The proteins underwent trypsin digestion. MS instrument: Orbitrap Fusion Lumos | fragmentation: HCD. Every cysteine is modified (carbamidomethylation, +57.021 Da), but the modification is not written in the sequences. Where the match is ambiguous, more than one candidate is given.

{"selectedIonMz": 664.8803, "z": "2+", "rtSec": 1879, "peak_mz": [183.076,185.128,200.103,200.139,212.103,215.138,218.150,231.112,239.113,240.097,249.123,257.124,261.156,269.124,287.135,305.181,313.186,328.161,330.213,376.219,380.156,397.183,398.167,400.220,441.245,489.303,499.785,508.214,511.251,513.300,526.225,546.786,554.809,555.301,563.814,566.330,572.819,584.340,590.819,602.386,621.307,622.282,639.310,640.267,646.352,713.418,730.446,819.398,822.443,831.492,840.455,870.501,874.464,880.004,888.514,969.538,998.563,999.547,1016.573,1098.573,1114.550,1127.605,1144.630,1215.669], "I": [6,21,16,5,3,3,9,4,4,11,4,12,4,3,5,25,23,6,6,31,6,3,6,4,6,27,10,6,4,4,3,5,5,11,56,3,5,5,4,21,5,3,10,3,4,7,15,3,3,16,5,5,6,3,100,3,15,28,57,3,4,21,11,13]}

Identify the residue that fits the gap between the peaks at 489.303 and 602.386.
Subtraction gives 113.083, which matches the residue mass of leucine or isoleucine (L/I) (113.084).

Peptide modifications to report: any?
No modification to report.

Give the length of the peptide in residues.
Peptide length = 13 residues.

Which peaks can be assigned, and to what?
185.128 = b2; 200.103 = int. AQ; 200.139 = y2-H2O; 218.150 = y2; 257.124 = int. QQ; 269.124 = int. QGT-H2O; 287.135 = int. QGT; 305.181 = y3; 313.186 = b3; 328.161 = int. AQQ; 376.219 = y4; 400.220 = int. GTQL; 441.245 = b4; 489.303 = y5; 499.785 = y10-H2O(2+); 563.814 = y11-H2O(2+); 572.819 = y11(2+); 602.386 = y6; 713.418 = y7-NH3; 730.446 = y7; 822.443 = b8-H2O; 831.492 = y8; 840.455 = b8; 870.501 = y9-H2O; 888.514 = y9; 998.563 = y10-H2O; 999.547 = y10-NH3; 1016.573 = y10; 1127.605 = y11-NH3; 1144.630 = y11; 1215.669 = y12

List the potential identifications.
IAQQGTQLLASAK
Confidence in the match: near certain
Other possibilities: none